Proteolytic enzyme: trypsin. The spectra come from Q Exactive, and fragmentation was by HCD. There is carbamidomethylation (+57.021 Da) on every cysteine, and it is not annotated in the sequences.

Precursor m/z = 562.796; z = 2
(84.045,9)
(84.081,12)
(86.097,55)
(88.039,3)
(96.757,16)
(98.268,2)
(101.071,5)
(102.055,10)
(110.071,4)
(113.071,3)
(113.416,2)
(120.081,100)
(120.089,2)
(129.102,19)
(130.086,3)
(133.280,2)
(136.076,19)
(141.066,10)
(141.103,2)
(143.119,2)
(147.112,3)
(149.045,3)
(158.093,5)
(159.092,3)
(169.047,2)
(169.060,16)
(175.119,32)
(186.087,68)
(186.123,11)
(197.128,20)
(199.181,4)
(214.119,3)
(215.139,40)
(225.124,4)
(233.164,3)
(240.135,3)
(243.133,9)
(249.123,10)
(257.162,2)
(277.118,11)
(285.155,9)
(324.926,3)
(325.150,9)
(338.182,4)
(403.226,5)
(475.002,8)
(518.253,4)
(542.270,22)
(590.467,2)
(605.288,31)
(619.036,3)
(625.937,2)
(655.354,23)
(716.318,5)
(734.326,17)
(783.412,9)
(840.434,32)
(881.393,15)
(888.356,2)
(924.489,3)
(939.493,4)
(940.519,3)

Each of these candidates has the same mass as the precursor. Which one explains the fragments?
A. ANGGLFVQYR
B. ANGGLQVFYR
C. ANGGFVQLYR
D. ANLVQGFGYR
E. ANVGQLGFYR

E = ANVGQLGFYR.

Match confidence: 0.99
Peak annotations: 84.045 = imm Q-NH3; 86.097 = imm L/I; 101.071 = imm Q; 120.081 = imm F; 136.076 = imm Y; 158.093 = a2; 169.060 = b2-NH3; 175.119 = y1; 186.087 = b2; 186.123 = int. NV-CO; 214.119 = int. NV; 257.162 = a3; 285.155 = b3; 325.150 = b4-NH3; 338.182 = y2; 542.270 = y4; 655.354 = y5; 783.412 = y6; 840.434 = y7; 939.493 = y8
Probable co-eluting peptide: ELFESDIDR (2+), giving 243.133 = b2; 403.226 = y3; 518.253 = y4; 605.288 = y5; 734.326 = y6; 881.393 = y7